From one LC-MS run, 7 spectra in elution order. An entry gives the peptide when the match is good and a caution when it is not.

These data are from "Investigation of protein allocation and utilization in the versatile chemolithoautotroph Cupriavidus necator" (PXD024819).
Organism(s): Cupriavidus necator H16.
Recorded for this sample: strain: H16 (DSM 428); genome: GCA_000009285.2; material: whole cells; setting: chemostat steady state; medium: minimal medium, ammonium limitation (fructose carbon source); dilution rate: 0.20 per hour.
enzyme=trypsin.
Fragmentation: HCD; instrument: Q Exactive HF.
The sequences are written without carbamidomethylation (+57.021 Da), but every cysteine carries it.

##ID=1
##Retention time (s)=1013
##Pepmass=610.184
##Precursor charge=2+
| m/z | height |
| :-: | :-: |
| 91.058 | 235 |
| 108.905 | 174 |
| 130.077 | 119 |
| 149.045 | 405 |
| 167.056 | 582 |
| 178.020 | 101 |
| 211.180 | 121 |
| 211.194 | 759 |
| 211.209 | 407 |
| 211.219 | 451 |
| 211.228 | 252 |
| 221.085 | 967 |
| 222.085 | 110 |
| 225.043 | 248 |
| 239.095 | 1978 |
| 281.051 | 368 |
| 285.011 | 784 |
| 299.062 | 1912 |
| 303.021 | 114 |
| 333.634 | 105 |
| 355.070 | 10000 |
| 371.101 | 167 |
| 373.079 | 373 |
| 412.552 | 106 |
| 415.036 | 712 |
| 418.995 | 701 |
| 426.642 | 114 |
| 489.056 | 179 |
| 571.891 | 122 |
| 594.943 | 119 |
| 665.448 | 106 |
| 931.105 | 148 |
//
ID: unidentified

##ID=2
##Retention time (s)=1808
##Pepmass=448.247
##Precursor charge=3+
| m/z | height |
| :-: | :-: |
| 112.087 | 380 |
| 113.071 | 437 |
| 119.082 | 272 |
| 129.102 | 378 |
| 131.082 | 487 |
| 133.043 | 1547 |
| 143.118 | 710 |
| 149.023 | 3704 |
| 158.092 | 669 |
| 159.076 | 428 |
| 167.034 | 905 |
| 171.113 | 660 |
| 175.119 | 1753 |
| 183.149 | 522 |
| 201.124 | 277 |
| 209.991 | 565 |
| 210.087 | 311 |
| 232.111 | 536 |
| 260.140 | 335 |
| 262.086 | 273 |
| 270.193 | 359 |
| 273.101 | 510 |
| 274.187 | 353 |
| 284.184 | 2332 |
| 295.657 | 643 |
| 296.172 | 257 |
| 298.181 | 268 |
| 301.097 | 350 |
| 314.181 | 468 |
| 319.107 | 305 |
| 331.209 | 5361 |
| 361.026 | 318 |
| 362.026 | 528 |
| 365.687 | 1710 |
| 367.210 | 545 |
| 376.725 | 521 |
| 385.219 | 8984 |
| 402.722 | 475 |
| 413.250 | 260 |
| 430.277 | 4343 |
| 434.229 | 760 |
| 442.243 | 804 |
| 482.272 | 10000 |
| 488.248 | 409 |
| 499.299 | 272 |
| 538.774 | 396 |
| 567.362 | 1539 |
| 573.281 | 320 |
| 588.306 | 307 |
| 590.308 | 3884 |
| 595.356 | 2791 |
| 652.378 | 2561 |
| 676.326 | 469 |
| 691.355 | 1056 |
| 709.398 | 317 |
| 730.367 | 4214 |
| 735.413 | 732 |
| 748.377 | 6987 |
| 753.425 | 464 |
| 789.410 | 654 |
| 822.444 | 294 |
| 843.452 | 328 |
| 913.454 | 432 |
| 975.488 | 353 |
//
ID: RIDPIGTCVGVR [0.99]
Modified residues: only the fixed ones
Share of listed intensity explained: 79%
Protein match: Transcription termination/antitermination protein NusA (nusA, Q0K9B8)
Location: 246-257
Peak identities: 175.119 [y1], 274.187 [y2], 331.209 [y3], 430.277 [y4], 590.308 [y5], 295.657 [y5++], 691.355 [y6], 748.377 [y7], 270.193 [b2], 385.219 [b3], 482.272 [b4], 595.356 [b5], 298.181 [b5++], 652.378 [b6], 753.425 [b7], 913.454 [b8], 158.092 [y1-NH3], 314.181 [y3-NH3], 413.250 [y4-NH3], 573.281 [y5-NH3], 730.367 [y7-H2O], 365.687 [y7-H2O++], 843.452 [y8-H2O], 367.210 [b3-H2O], 735.413 [b7-H2O], 567.362 [a5], 442.243 [precursor-H2O+++], 131.082 [int GT-CO], 143.118 [int IG-CO], 159.076 [int GT], 171.113 [int IG], 262.086 [int TC], 301.097 [int GTC-H2O], 319.107 [int GTC], 112.087 [imm R-NH3], 133.043 [imm C(cam)]

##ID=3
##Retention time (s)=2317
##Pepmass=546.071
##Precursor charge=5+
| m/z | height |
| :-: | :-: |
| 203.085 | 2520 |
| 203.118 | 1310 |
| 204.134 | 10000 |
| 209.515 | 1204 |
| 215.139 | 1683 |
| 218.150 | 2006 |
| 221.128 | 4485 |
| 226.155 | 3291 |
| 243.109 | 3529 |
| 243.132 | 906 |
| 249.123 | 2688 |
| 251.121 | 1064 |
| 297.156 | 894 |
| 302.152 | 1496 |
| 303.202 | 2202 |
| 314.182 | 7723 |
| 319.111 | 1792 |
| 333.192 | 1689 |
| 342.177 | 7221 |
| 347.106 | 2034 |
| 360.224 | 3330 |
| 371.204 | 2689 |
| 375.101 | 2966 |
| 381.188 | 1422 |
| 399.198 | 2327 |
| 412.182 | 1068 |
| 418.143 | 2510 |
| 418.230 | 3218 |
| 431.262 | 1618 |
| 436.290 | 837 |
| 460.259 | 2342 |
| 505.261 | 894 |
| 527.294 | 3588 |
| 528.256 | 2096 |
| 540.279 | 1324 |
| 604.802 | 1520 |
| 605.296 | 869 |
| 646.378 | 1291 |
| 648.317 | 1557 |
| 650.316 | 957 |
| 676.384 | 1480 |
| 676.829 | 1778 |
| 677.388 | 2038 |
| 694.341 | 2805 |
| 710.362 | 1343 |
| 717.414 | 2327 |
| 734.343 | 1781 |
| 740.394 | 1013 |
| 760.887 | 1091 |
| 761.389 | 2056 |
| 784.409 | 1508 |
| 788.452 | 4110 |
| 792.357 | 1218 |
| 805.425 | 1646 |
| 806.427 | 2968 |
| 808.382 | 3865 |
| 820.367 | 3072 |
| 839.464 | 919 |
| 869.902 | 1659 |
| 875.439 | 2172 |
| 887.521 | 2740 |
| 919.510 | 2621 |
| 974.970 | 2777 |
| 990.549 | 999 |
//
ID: TATFM(+15.99)PKPVVGDNGSGMHVHQSVWK [0.60]
Peak identities: 333.192 [y2], 784.409 [y6], 604.802 [y10++], 648.317 [y11++], 676.829 [y12++]

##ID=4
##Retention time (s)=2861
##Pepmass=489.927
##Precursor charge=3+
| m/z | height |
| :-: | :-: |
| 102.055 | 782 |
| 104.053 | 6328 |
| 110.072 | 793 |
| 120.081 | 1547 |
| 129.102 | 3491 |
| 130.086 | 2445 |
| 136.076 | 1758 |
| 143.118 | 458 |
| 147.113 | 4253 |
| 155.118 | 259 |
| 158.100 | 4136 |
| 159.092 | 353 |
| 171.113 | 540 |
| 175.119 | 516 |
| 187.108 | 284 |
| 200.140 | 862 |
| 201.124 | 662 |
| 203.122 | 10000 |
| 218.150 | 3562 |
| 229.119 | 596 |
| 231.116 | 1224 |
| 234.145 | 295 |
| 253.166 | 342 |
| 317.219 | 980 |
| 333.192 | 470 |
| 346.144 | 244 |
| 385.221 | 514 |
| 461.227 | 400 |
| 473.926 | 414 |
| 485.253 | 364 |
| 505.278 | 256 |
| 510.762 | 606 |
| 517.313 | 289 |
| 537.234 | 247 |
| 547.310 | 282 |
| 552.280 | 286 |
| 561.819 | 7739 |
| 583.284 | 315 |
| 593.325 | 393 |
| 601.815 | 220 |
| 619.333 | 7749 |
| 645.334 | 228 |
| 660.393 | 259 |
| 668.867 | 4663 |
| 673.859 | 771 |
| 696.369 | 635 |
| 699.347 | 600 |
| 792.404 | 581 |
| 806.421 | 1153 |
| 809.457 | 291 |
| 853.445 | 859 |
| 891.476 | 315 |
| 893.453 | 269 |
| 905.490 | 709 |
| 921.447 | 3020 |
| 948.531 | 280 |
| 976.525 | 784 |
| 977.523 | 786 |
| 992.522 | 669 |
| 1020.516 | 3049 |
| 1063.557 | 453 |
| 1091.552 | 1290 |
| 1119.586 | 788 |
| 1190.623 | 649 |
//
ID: MVDLRPYFEVAK [0.99]
Modified residues: none
Share of listed intensity explained: 70%
Protein match: PRTRC system protein D (PHG330, Q7WX12)
Location: 250-261
Peak identities: 147.113 [y1], 218.150 [y2], 317.219 [y3], 593.325 [y5], 853.445 [y7], 505.278 [y8++], 561.819 [y9++], 619.333 [y10++], 668.867 [y11++], 231.116 [b2], 346.144 [b3], 129.102 [y1-H2O], 130.086 [y1-NH3], 200.140 [y2-H2O], 201.124 [y2-NH3], 992.522 [y8-NH3], 203.122 [a2], 143.118 [int VA-CO], 171.113 [int VA], 229.119 [int DL], 385.221 [int DLR], 537.234 [int PYFE], 102.055 [imm E], 104.053 [imm M], 120.081 [imm F], 136.076 [imm Y]

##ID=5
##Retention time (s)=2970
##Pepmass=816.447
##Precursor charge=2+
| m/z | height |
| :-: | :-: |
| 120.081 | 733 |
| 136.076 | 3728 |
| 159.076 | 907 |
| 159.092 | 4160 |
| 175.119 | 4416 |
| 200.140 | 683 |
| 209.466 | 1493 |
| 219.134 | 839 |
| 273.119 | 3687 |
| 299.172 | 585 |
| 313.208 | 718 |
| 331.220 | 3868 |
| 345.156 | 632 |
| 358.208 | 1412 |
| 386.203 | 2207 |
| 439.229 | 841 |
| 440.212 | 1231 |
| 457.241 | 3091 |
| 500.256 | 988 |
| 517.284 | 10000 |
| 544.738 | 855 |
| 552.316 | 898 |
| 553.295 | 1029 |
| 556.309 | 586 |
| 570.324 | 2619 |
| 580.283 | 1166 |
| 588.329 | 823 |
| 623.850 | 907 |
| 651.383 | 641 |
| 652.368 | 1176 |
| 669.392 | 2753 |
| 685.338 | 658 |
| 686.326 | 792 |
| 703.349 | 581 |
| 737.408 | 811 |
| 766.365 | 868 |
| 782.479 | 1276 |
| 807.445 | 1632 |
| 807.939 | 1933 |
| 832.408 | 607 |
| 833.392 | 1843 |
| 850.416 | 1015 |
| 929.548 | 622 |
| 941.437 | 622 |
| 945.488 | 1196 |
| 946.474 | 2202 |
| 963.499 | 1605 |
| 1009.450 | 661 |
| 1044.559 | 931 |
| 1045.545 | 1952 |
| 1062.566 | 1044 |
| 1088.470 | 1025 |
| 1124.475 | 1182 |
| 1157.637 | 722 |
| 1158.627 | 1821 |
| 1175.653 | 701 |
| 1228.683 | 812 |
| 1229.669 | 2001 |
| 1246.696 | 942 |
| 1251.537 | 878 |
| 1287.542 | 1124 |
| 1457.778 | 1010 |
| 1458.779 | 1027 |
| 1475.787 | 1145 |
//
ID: SANIALVLFADGERR [0.99]
Modified residues: none
Share of listed intensity explained: 78%
Protein match: Large ribosomal subunit protein uL2 (rplB, Q0K622)
Location: 89-103
Peak identities: 175.119 [y1], 331.220 [y2], 517.284 [y4], 703.349 [y6], 850.416 [y7], 963.499 [y8], 1062.566 [y9], 1175.653 [y10], 588.329 [y10++], 1246.696 [y11], 623.850 [y11++], 737.408 [y13++], 159.076 [b2], 273.119 [b3], 386.203 [b4], 457.241 [b5], 570.324 [b6], 669.392 [b7], 782.479 [b8], 929.548 [b9], 1457.778 [b14], 313.208 [y2-H2O], 500.256 [y4-NH3], 685.338 [y6-H2O], 686.326 [y6-NH3], 832.408 [y7-H2O], 833.392 [y7-NH3], 945.488 [y8-H2O], 946.474 [y8-NH3], 1044.559 [y9-H2O], 1045.545 [y9-NH3], 1157.637 [y10-H2O], 1158.627 [y10-NH3], 1228.683 [y11-H2O], 1229.669 [y11-NH3], 439.229 [b5-H2O], 440.212 [b5-NH3], 552.316 [b6-H2O], 553.295 [b6-NH3], 651.383 [b7-H2O], 652.368 [b7-NH3], 358.208 [a4], 807.445 [precursor-H2O++], 807.939 [precursor-NH3++], 299.172 [int ANI], 120.081 [imm F], 1458.779 [b14 M+1]

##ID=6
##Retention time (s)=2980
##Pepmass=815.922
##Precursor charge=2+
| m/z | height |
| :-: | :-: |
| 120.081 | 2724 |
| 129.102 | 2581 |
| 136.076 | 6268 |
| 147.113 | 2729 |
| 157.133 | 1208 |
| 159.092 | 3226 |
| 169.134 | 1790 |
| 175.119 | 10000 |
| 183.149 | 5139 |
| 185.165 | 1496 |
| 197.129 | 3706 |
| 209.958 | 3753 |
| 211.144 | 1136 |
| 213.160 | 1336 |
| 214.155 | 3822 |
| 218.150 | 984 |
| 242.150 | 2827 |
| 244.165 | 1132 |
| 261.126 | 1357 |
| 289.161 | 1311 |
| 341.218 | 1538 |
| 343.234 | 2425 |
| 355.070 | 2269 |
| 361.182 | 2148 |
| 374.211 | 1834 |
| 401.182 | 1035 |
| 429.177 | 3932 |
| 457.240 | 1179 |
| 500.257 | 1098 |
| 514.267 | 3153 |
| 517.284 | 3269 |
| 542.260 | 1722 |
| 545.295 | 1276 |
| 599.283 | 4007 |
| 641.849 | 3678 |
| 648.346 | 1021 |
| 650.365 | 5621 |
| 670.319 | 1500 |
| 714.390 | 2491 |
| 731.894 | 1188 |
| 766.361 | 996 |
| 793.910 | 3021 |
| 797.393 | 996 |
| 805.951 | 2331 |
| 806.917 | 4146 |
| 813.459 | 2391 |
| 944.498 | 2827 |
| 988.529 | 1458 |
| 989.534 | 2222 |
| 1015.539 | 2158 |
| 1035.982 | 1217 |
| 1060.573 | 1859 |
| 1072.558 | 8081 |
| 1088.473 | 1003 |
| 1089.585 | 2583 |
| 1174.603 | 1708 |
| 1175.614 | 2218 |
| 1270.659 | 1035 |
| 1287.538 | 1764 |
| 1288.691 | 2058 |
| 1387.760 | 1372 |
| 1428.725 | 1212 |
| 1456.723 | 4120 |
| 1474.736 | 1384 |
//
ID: (-17.03)-QGYPIGAMVTLRGER [0.99]
Modified residues: cyclisation to pyroglutamate on the N-terminus
Share of listed intensity explained: 58%
Protein match: Large ribosomal subunit protein uL5 (rplE, Q0K631)
Location: 82-96
Peak identities: 175.119 [y1], 361.182 [y3], 517.284 [y4], 1089.585 [y10], 545.295 [y10++], 650.365 [y12++], 731.894 [y13++], 429.177 [b4], 542.260 [b5], 599.283 [b6], 670.319 [b7], 1270.659 [b12], 1456.723 [b14], 500.257 [y4-NH3], 714.390 [y6-NH3], 813.459 [y7-NH3], 944.498 [y8-NH3], 1015.539 [y9-NH3], 1072.558 [y10-NH3], 641.849 [y12-NH3++], 401.182 [a4], 514.267 [a5], 1428.725 [a14], 806.917 [precursor-H2O++], 183.149 [int PI-CO], 211.144 [int PI], 242.150 [int IGA], 374.211 [int YPI], 136.076 [imm Y]

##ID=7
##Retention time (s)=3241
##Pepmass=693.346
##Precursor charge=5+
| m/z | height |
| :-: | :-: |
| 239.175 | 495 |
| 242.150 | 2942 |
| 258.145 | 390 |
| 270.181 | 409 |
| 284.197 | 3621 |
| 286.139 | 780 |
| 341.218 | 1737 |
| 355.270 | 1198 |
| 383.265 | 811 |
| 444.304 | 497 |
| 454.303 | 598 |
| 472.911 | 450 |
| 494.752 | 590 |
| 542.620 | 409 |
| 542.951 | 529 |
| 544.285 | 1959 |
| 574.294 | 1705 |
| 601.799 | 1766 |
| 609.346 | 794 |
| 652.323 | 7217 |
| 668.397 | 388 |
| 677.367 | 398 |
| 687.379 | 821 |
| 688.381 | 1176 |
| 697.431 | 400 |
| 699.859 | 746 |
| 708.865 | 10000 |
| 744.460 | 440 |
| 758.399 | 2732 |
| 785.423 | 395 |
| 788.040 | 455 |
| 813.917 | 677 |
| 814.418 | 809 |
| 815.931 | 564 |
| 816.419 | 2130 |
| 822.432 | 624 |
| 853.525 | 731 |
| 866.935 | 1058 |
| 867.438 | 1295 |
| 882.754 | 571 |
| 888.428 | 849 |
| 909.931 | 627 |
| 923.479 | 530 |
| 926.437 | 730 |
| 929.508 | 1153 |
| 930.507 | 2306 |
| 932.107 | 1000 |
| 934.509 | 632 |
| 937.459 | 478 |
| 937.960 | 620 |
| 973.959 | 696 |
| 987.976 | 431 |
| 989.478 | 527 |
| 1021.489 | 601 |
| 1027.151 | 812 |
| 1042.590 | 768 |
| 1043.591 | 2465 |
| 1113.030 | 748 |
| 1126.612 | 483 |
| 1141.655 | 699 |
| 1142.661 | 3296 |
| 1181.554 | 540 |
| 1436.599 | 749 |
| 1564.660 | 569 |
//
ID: no reliable match
Part of the spectrum fits: LQVLLELGVEGGR (2+, m/z 691.90): 242.150 [b2], 341.218 [b3], 454.303 [b4], 574.294 [y6], 687.379 [y7], 816.419 [y8], 929.508 [y9], 1042.590 [y10], 1141.655 [y11]